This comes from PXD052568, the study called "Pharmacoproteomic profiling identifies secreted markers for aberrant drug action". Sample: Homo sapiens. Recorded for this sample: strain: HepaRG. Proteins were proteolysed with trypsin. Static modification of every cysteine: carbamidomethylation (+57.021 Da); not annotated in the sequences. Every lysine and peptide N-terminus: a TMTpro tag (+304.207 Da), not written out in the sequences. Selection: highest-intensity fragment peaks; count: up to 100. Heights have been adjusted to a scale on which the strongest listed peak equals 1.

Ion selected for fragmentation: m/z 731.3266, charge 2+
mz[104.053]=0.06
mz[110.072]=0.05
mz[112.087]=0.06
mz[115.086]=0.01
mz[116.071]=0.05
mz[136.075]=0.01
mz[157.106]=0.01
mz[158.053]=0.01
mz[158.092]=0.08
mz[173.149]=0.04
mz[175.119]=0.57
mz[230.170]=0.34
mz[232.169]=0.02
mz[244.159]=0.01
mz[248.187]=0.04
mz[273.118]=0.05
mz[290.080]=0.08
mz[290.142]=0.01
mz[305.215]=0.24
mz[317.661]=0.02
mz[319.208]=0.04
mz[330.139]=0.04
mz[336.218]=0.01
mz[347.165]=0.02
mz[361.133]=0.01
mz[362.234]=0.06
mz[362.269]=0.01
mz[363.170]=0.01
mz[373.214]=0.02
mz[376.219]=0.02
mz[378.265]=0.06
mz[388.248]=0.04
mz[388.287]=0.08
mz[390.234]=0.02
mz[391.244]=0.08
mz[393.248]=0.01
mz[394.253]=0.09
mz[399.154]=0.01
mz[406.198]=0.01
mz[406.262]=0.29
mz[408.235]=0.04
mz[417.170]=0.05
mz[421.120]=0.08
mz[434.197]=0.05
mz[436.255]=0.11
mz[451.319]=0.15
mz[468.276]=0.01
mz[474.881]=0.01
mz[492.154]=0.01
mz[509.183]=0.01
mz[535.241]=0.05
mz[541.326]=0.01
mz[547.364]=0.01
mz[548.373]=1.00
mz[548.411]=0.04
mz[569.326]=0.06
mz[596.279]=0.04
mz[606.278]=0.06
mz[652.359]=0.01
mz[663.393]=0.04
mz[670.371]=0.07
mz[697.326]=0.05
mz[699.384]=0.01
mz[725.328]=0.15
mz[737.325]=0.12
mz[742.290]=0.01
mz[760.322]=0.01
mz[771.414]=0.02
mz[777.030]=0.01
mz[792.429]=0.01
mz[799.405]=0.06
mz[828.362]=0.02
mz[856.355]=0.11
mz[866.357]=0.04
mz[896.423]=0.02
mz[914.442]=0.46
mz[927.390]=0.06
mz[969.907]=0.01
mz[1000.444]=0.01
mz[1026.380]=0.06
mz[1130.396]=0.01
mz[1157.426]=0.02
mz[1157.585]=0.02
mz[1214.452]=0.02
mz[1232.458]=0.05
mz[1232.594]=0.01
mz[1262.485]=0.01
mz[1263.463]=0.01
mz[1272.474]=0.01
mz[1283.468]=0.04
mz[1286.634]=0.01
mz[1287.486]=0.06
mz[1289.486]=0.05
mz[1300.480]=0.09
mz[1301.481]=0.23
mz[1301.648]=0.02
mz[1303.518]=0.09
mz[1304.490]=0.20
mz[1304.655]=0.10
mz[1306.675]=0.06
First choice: MCEMATSGDR
Assignment confidence: 99%
Theoretical neutral mass: 1460.6383 Da | Bond coverage: 9 of 9 | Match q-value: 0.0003 | Source protein: MARVEL domain-containing protein 2 (MARVELD2, Q8N4S9) | Residues: 394-403 | Species: Homo sapiens | Measured neutral mass: 1460.639 Da | Residues the ladder does not order: none
Annotated peaks: 175.119 y1, 725.328 b3, 737.325 y7, 856.355 b4, 436.255 b1, 158.092 y1-NH3, 927.390 b5, 112.087 imm R-NH3, 104.053 imm M, 606.278 y6, 1026.380 y9, 434.197 y4, 273.118 y2-NH3, 697.326 a3, 417.170 y4-NH3, 535.241 y5, 866.357 y8, 596.279 b2, 330.139 y3-NH3, 347.165 y3, 828.362 a4, 492.154 int CEMA, 361.133 int TSGD, 157.106 y1-H2O, 290.142 y2